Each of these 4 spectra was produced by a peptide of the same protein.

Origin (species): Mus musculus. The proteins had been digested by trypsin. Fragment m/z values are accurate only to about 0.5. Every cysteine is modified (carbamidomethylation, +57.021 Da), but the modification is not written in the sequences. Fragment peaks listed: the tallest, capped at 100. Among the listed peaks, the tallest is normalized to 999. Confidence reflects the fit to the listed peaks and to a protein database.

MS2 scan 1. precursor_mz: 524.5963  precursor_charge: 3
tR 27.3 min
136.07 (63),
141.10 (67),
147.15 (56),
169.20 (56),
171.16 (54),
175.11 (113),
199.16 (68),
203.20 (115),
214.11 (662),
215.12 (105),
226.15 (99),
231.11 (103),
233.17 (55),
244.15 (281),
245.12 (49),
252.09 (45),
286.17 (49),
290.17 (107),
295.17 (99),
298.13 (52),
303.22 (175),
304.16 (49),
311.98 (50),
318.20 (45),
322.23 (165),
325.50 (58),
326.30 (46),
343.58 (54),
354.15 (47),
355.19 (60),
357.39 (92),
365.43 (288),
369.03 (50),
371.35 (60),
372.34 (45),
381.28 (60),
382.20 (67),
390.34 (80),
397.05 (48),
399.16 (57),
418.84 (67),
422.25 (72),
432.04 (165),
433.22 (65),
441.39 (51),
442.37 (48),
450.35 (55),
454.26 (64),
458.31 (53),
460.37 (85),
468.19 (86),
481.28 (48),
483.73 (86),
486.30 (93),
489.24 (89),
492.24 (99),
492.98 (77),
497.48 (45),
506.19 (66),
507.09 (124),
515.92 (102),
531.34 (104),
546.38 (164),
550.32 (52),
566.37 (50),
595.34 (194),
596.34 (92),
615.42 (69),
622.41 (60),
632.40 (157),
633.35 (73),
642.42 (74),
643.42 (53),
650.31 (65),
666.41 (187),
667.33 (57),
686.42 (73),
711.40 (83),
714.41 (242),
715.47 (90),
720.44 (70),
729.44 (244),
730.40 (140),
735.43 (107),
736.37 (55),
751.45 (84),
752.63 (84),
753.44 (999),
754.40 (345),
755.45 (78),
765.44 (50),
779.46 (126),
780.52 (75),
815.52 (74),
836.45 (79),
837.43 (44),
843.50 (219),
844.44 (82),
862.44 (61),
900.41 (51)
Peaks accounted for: 147.15 (y_1 +K), 244.15 (y_2 +P), 460.37 (y_4 +SE), 531.34 (y_5 +A), 632.40 (y_6 +T), 729.44 (y_7 +P), 365.43 (y_7^2), 546.38 (b_4), 322.23 (b_5^2 +P), 714.41 (b_6 +A), 843.50 (b_7 +E), 422.25 (b_7^2), 711.40 (y_7-H2O), 233.17 (a_2), 633.35 (y_6 13C), 715.47 (b_6 13C), 730.40 (y_7 13C), 844.44 (b_7 13C)
Ranked matches:
- M[+15.9949]LREPAEPTASEPK, 0.99

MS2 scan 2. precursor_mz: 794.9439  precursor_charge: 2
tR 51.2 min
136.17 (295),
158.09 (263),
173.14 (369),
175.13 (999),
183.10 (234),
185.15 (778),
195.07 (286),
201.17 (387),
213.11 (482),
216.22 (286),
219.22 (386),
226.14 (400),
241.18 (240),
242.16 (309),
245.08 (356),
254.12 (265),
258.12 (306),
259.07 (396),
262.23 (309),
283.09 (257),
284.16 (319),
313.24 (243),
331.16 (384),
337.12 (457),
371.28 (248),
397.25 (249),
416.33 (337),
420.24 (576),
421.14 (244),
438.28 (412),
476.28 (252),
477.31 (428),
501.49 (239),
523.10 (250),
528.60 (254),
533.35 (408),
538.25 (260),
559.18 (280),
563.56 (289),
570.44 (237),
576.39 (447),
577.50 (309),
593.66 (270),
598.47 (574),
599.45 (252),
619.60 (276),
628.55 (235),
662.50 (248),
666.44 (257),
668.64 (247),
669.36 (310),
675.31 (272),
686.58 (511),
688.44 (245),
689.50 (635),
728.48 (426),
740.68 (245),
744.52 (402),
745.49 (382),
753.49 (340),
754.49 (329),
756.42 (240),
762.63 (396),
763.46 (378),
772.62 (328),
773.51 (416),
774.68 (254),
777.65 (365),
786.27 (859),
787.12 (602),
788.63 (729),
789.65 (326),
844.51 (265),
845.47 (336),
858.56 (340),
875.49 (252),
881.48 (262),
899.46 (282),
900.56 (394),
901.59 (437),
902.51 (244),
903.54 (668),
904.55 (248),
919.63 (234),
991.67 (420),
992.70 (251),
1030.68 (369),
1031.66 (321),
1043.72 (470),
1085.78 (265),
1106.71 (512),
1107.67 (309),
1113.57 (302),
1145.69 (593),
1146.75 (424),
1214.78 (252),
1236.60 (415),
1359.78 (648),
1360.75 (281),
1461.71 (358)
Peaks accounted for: 175.13 (y_1 +R), 262.23 (y_2 +S), 476.28 (y_4 +TI), 686.58 (y_6 +PL), 844.51 (y_8 +SA), 991.67 (y_9 +F), 1106.71 (y_10 +D), 598.47 (b_6), 903.54 (b_9 +FSA), 1214.78 (b_12 +PLT), 570.44 (a_6), 786.27 (parent-H2O^2), 599.45 (b_6 13C), 904.55 (b_9 13C), 992.70 (y_9 13C), 1107.67 (y_10 13C)
Ranked matches:
- LVGGRDFSAPLTISR, 0.99

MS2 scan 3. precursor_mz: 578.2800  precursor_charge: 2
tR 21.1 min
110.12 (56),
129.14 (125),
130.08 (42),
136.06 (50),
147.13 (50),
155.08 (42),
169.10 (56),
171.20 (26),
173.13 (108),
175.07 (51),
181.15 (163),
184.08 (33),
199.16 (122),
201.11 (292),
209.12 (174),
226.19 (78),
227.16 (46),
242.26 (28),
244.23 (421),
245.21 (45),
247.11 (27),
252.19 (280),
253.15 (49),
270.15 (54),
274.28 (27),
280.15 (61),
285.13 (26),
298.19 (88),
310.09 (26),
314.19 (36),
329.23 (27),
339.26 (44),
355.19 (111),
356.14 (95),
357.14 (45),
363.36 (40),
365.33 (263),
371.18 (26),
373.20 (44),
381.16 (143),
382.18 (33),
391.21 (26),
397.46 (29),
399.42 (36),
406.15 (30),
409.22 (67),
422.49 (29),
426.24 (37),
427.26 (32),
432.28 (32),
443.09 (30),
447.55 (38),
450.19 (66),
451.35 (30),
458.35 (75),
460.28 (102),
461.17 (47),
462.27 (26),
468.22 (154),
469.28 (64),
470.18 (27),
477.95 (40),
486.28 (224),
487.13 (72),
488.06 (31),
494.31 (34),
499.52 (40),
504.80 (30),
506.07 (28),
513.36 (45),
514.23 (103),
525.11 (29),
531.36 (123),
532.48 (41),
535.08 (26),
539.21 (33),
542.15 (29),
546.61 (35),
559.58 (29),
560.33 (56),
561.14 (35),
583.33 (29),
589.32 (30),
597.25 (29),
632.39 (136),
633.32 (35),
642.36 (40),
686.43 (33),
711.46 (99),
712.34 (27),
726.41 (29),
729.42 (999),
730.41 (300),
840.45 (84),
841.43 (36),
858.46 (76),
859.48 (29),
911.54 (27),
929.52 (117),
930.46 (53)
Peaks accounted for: 147.13 (y_1 +K), 244.23 (y_2 +P), 373.20 (y_3 +E), 460.28 (y_4 +S), 531.36 (y_5 +A), 632.39 (y_6 +T), 729.42 (y_7 +P), 365.33 (y_7^2), 858.46 (y_8 +E), 929.52 (y_9 +A), 298.19 (b_3 +EPA), 129.14 (y_1-H2O), 226.19 (y_2-H2O), 355.19 (y_3-H2O), 513.36 (y_5-H2O), 711.46 (y_7-H2O), 840.45 (y_8-H2O), 911.54 (y_9-H2O), 209.12 (b_2-H2O), 280.15 (b_3-H2O), 409.22 (b_4-H2O), 199.16 (a_2), 270.15 (a_3), 514.23 (y_5-NH3 or y_10^2), 532.48 (y_5 13C), 633.32 (y_6 13C), 730.41 (y_7 13C), 859.48 (y_8 13C), 930.46 (y_9 13C)
Ranked matches:
- EPAEPTASEPK, 0.99

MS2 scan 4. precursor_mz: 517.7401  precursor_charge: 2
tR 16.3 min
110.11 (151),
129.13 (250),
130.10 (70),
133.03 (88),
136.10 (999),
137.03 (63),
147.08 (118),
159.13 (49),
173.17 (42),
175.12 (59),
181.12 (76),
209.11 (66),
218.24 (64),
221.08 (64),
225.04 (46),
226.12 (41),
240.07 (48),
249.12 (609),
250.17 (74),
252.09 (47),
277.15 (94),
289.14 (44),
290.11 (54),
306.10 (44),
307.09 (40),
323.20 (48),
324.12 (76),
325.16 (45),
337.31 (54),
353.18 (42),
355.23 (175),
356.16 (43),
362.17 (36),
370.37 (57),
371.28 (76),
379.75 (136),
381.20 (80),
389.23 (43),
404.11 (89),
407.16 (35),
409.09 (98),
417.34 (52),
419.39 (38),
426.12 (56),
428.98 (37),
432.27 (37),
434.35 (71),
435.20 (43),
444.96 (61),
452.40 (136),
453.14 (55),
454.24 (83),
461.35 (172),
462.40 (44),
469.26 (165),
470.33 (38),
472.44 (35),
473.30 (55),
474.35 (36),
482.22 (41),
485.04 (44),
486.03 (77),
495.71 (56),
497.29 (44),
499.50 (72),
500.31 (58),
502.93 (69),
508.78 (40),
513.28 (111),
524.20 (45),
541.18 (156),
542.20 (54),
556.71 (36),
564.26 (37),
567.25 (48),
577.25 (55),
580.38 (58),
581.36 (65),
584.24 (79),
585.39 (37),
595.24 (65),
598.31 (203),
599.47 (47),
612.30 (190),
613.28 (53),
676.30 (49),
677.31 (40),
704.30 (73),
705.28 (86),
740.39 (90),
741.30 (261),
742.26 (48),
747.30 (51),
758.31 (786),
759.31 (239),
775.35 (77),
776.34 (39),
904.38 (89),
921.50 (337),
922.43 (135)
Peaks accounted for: 147.08 (y_1 +K), 218.24 (y_2 +A), 355.23 (y_3 +H), 469.26 (y_4 +N), 598.31 (y_5 +E), 758.31 (y_6 +C), 379.75 (y_6^2), 921.50 (y_7 +Y), 461.35 (y_7^2), 277.15 (b_2 +LY), 129.13 (y_1-H2O), 580.38 (y_5-H2O), 740.39 (y_6-H2O), 741.30 (y_6-NH3), 904.38 (y_7-NH3), 249.12 (a_2), 409.09 (a_3 or b_6^2), 110.11 (imm(H)), 136.10 (imm(Y)), 356.16 (y_3 13C), 470.33 (y_4 13C), 599.47 (y_5 13C), 742.26 (y_6-NH3 13C), 759.31 (y_6 13C), 922.43 (y_7 13C)
Ranked matches:
- LYCENHAK, 0.99

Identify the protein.
PDZ and LIM domain protein 4 (Pdlim4, P70271).

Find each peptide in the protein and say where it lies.
LVGGRDFSAPLTISR (17-31), MLREPAEPTASEPK (193-206), EPAEPTASEPK (196-206), LYCENHAK (300-307).

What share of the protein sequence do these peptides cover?
A total of 37 of 330 residues (11%).